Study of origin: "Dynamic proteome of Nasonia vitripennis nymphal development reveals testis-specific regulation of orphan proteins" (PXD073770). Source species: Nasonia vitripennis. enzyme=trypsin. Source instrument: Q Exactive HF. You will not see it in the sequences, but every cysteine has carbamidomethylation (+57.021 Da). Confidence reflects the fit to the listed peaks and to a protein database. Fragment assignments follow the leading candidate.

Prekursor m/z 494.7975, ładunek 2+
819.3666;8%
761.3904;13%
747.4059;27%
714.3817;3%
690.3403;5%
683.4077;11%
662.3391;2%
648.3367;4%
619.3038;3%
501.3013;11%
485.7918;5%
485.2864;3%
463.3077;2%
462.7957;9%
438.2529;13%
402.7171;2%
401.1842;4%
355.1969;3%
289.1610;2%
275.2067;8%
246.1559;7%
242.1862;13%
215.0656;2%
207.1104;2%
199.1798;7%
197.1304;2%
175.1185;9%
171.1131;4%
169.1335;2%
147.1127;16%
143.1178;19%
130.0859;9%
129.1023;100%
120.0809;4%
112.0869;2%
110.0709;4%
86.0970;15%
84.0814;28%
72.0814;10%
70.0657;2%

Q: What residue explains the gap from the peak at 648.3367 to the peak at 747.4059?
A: The gap is 99.0692, which matches valine (V), residue mass 99.0684.

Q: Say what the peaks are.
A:
70.0657: immonium P
72.0814: immonium V
84.0814: immonium K-NH3
86.0970: immonium L/I
129.1023: y1-H2O
130.0859: y1-NH3
147.1127: y1
242.1862: b2
275.2067: y2
355.1969: int PEK
438.2529: y7(2+)
462.7957: p-CH4SO(2+)
485.7918: p-H2O(2+)
501.3013: y4
648.3367: y5
683.4077: y6-CH4SO
714.3817: b6
747.4059: y6

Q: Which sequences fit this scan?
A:
- LKVM(ox)PEKK - 99%

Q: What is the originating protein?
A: Acetyl-CoA hydrolase (A0A7M7QU47), residues 472 to 479.

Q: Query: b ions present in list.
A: b2 and b6.

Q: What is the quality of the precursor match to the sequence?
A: That is an error of +1.8 ppm, since the calculated m/z is 494.7966.

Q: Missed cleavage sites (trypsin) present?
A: n = 2; after K2 and K7.